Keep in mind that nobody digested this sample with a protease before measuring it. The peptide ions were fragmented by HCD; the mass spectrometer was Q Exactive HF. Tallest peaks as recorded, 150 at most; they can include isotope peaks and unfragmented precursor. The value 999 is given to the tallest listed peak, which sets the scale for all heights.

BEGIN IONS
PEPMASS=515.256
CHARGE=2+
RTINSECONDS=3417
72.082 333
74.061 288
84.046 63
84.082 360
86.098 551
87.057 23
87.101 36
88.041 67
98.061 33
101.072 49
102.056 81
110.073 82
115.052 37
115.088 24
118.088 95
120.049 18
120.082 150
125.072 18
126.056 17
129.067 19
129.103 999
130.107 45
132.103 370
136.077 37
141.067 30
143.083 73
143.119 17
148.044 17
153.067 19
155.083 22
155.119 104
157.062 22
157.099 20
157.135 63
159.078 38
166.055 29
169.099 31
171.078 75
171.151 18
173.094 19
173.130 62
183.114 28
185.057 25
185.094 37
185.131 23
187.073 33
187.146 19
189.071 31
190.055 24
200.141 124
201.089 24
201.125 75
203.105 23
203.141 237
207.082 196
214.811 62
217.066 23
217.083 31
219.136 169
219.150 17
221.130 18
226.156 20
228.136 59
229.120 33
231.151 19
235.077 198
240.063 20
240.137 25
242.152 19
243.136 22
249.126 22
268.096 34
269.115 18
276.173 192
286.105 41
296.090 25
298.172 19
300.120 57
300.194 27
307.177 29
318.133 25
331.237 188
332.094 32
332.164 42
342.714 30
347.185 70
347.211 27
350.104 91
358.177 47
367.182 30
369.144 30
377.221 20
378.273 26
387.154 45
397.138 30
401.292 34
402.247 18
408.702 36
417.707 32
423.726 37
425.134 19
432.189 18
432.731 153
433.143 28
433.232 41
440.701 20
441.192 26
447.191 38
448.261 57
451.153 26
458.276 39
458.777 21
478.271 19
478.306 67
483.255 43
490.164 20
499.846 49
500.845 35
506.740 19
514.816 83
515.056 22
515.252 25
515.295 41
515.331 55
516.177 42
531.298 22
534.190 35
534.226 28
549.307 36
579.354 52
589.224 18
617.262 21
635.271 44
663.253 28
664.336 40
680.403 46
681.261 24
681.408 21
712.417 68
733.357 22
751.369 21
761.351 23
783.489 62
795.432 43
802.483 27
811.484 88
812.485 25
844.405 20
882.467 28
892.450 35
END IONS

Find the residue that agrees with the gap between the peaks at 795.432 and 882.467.
Here the gap is 87.035, a match for serine (S) with its residue mass of 87.032.

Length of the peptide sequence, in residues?
9 amino acid residues.

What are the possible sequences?
  M(ox)SDTTFKAL (0.99)

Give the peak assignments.
132.103 is y1 +L; 203.141 is y2 +A; 331.237 is y3 +K; 478.306 is y4 +F; 579.354 is y5 +T; 680.403 is y6 +T; 795.432 is y7 +D; 882.467 is y8 +S; 235.077 is b2 +M(ox)S; 350.104 is b3 +D; 451.153 is b4 +T; 185.131 is y2-H2O; 432.731 is y8-H2O++; 171.078 is b2-CH4SO; 217.066 is b2-H2O; 286.105 is b3-CH4SO; 332.094 is b3-H2O; 387.154 is b4-CH4SO; 433.143 is b4-H2O; 534.190 is b5-H2O; 635.271 is b6-CH4SO; 681.261 is b6-H2O; 440.701 is b8-H2O++; 441.192 is b8-NH3++; 120.049 is a1; 207.082 is a2; 483.255 is precursor-CH4SO++; 506.740 is precursor-NH3++; 515.252 is precursor++; 300.120 is internal DTT-H2O; 318.133 is internal DTT; 347.211 is internal FKA; 377.221 is internal TFK; 448.261 is internal TFKA; 478.271 is internal TTFK; 74.061 is T immonium; 84.082 is K-NH3 immonium; 86.098 is L/I immonium; 88.041 is D immonium; 120.082 is F immonium; 87.101 is L/I immonium isotope; 433.232 is y8-H2O++ isotope; 681.408 is y6 isotope

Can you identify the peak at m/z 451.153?
The ion b4 gives the peak at m/z 451.153; it corresponds to the first 4 residues (MSDT), charge 1+.